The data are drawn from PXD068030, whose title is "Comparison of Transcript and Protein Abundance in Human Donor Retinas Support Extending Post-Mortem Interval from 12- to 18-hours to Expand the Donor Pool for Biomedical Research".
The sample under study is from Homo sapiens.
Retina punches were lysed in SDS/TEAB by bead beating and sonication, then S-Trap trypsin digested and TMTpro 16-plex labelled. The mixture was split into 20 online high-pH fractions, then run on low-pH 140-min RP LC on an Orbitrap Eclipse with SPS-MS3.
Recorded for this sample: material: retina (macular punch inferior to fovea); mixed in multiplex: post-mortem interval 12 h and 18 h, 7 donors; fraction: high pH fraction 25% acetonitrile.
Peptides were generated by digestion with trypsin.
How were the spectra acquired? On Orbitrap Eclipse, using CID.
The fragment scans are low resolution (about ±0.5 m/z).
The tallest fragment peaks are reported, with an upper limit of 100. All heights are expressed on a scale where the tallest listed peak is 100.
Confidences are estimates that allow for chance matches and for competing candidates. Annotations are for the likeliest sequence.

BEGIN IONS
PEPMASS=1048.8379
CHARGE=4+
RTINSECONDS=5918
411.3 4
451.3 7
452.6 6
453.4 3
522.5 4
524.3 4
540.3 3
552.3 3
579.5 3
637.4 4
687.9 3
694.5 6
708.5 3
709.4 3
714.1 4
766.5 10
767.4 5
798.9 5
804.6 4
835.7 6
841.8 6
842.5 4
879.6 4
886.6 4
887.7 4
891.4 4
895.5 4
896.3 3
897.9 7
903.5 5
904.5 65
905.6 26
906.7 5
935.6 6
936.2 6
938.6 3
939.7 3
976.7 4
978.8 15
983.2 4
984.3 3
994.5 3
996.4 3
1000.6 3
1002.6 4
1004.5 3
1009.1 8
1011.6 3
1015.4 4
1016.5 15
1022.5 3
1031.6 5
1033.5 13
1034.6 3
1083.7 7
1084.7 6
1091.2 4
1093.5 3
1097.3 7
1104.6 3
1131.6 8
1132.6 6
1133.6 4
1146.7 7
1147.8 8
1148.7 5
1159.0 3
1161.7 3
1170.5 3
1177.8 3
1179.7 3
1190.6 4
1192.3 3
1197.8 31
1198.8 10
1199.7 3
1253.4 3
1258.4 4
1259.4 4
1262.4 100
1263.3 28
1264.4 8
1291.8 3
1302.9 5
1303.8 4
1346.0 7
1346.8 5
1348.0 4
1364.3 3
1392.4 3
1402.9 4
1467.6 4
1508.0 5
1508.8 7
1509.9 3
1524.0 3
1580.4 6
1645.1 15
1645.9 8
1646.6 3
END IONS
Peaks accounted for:
m/z 451.3: y1
m/z 579.5: y2
m/z 694.5: y3
m/z 904.5: y5
m/z 1033.5: y6
m/z 1146.7: y7
m/z 1190.6: b9
m/z 1291.8: b10
m/z 1147.8: b16^2
m/z 1262.4: b18^2
m/z 1645.1: b25^2
m/z 1016.5: y6-17
m/z 1197.8: b17^2 or y27^3
m/z 905.6: y5 isotope
m/z 1034.6: y6 isotope
Match: [TMTpro]-IAIASTTVETTDPEK[TMTpro]EVEPALELLEPIDQK[TMTpro] (high)
Modified residues: a TMTpro tag on the N-terminus, a TMTpro tag on K15 and a TMTpro tag on K30
Precursor error: -0.2 ppm
Precursor neutral mass: 4191.322 Da
Specificity: one end was not made by the enzyme